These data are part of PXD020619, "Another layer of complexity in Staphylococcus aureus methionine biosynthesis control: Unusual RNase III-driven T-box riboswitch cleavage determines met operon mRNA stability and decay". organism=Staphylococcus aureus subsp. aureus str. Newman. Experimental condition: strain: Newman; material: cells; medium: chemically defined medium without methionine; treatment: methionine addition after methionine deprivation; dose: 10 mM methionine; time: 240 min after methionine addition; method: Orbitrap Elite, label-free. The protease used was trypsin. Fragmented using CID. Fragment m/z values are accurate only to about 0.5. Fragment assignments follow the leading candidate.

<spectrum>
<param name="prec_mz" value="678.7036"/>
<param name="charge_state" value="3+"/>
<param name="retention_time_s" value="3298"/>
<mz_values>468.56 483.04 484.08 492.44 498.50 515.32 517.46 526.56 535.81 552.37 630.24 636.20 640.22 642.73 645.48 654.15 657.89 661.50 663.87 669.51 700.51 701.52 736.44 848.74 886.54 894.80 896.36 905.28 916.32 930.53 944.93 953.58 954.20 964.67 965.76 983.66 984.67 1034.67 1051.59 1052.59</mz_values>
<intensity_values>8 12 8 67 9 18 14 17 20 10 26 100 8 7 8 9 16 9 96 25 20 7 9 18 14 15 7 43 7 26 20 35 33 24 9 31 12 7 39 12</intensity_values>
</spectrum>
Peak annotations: 515.32 = y5, 700.51 = y7, 886.54 = y8, 983.66 = y9, 492.44 = y9^2+, 535.81 = y10^2+, 848.74 = y16^2+, 905.28 = y17^2+, 953.58 = y18^2+, 636.20 = y18^3+, 552.37 = b5, 736.44 = b7, 964.67 = b9, 483.04 = b9^2+, 1051.59 = b10, 526.56 = b10^2+, 916.32 = b17^2+, 1034.67 = b10-NH3, 517.46 = b10-H2O^2+, 701.52 = y7 M+1, 965.76 = b9 M+1, 984.67 = y9 M+1, 1052.59 = b10 M+1
Candidates:
* (cam)-APIGRPSPMSPWGKPTLGK (strong)
Formula: C92H148N26O24S
Share of listed intensity explained: 62%
Cleavages seen: 11 of 18
From protein: Large ribosomal subunit protein uL2 (rplB, A6QJ89)
Location: 239-257
Organism: Staphylococcus aureus
Order not shown by the fragments: G4-R5, P6-S7, P8-M9, G13-K14, P15-L17, G18-K19